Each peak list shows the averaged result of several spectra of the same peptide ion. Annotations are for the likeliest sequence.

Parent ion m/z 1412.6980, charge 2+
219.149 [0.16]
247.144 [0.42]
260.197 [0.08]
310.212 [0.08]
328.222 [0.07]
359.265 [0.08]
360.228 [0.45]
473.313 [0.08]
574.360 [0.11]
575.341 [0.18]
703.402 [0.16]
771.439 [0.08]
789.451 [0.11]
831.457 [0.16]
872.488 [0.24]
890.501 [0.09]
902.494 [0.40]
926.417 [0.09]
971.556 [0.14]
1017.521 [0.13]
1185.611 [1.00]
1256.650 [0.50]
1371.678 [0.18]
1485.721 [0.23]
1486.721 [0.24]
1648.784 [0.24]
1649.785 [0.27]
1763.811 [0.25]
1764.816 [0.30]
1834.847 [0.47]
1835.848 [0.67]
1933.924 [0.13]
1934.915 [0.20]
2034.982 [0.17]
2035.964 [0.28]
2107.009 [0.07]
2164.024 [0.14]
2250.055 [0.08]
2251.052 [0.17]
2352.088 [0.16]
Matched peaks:
| m/z | ion |
|---|---|
| 1185.611 | y11 |
| 1835.848 | y17 |
| 1256.650 | y12 |
| 360.228 | b3 |
| 247.144 | b2 |
| 902.494 | y8 |
| 2035.964 | y19 |
| 1649.785 | y15 |
| 872.488 | b9-18 |
| 1486.721 | y14 |
| 1934.915 | y18 |
| 575.341 | y5 |
| 1371.678 | y13 |
| 2251.052 | y22 |
| 703.402 | y6 |
| 831.457 | y7 |
| 219.149 | a2 |
| 2352.088 | y23 |
| 971.556 | b10-18 |
| 2164.024 | y21 |
| 1017.521 | y9 |
| 789.451 | b8 |
| 574.360 | b5 |
| 890.501 | b9 |
| 771.439 | b8-18 |
| 310.212 | LLT-18 internal |
| 260.197 | y2 |
| 473.313 | b4 |
| 359.265 | y3 |
| 2250.055 | b22 |
| 328.222 | LLT internal |
| 2107.009 | y20 |
Candidate: FVLLTSGATVADYN(deam)DAPADAQQSEVLK 99%
PTMs: deamidation on N14 | Chemical formula: C124H194N30O45 | Matched intensity: 79% | Cleavages seen: 21 of 26 | Source protein: Isoleucine--tRNA ligase (ileS, P00956) | Protein's organism: Escherichia coli

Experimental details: Organism(s): Escherichia coli. Spectra were acquired by HCD fragmentation.